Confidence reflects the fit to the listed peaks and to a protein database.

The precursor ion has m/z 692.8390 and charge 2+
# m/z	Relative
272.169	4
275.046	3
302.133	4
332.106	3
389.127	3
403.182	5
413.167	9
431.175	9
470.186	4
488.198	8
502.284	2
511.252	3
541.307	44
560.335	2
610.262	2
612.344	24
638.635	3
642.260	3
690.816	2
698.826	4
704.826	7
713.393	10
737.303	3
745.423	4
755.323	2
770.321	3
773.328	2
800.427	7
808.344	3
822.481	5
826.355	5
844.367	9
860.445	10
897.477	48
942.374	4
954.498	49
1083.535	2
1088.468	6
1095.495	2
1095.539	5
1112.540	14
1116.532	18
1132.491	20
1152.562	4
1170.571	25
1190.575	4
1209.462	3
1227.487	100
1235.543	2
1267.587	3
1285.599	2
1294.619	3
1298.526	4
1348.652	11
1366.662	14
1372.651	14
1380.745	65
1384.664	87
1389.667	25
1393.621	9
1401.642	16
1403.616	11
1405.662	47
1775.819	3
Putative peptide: VDSEGPSTAPTAPR
Confidence in the match: 99%
Theoretical neutral mass: 1383.6630 Da
Intensity explained: 45%
Cleavages seen: 10 of 13
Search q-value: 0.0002
Source protein: Multiple myeloma tumor-associated protein 2 homolog (Mmtag2, Q99LX5)
Location: 153-166
Order taken from the database: P10-A12, P13-R14
Assignments: prec = 1384.664 | y10 = 954.498 | y9 = 897.477 | y5 = 541.307 | y12 = 1170.571 | y6 = 612.344 | y7 = 713.393 | b9 = 844.367 | b4 = 431.175 | b4-H2O = 413.167 | b5 = 488.198 | y8 = 800.427 | b9-H2O = 826.355 | a4 = 403.182 | b5-H2O = 470.186 | b3 = 302.133 | y12-H2O = 1152.562 | y2 = 272.169 | int(DSE) = 332.106 | int(DSEG) = 389.127 | y13-H2O = 1267.587 | b12-H2O = 1095.495 | b8 = 773.328 | b8-H2O = 755.323 | y11 = 1083.535 | y13 = 1285.599

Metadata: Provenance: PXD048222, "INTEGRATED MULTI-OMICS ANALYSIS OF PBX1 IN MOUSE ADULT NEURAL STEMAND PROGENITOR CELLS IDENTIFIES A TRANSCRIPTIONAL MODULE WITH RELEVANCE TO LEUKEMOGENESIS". The sample was sourced from Mus musculus. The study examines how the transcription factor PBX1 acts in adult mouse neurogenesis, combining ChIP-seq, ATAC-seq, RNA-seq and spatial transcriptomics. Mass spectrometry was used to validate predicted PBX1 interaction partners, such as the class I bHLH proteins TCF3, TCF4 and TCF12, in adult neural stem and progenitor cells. The protein sample was treated with trypsin for digestion. Measurements were performed with timsTOF Pro 2 as the instrument. Fragment peaks have been charge-reduced to 1+ wherever their charge could be determined.